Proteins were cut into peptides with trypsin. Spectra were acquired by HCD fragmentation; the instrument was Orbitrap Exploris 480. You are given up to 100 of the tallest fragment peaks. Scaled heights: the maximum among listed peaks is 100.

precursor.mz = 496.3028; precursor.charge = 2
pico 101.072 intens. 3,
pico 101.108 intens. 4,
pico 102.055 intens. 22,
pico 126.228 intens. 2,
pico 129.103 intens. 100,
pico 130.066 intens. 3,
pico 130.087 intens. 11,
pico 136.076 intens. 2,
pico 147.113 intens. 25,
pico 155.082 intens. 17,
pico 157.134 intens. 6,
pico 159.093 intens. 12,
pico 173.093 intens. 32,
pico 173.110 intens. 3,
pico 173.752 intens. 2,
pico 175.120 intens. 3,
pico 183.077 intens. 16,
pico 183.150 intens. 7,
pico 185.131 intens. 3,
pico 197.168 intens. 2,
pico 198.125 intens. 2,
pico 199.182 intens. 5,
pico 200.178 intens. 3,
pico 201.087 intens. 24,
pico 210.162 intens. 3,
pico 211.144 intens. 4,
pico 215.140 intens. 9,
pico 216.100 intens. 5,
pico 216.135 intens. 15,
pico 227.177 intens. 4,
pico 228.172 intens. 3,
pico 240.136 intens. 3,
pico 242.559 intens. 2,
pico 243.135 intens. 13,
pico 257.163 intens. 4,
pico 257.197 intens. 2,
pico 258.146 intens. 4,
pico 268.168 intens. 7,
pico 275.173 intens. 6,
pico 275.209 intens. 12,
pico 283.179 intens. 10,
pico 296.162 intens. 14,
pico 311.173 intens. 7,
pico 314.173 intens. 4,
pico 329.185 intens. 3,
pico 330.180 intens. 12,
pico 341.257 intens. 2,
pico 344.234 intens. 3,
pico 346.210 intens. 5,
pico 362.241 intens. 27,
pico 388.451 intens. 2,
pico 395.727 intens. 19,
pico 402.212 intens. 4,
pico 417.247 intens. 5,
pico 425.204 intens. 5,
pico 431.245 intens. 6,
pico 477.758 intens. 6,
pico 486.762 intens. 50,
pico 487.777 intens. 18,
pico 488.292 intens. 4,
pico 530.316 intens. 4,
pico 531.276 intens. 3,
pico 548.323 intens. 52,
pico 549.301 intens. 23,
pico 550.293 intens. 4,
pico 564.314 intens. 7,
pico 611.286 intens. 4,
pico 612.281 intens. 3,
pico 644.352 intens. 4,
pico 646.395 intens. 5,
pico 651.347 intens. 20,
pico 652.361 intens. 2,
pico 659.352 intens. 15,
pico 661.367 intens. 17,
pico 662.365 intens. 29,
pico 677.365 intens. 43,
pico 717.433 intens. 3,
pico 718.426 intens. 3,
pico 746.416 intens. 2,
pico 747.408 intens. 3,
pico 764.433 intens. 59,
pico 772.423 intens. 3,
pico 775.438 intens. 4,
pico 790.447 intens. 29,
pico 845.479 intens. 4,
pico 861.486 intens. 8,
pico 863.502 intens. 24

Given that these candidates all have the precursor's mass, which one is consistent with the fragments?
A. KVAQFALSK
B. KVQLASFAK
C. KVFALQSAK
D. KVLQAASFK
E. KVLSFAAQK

E. Compare the matched b and y ions: 5 for A, 5 for B, 5 for C, 7 for D and 12 for E.

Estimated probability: 99%
Peaks accounted for: 147.113 y1; 275.173 y2; 346.210 y3; 417.247 y4; 564.314 y5; 651.347 y6; 764.433 y7; 863.502 y8; 228.172 b2; 341.257 b3; 646.395 b6; 717.433 b7; 129.103 y1-H2O; 130.087 y1-NH3; 257.163 y2-H2O; 258.146 y2-NH3; 329.185 y3-NH3; 746.416 y7-H2O; 747.408 y7-NH3; 210.162 b2-H2O; 211.144 b2-NH3; 101.108 a1; 200.178 a2; 101.072 Q immonium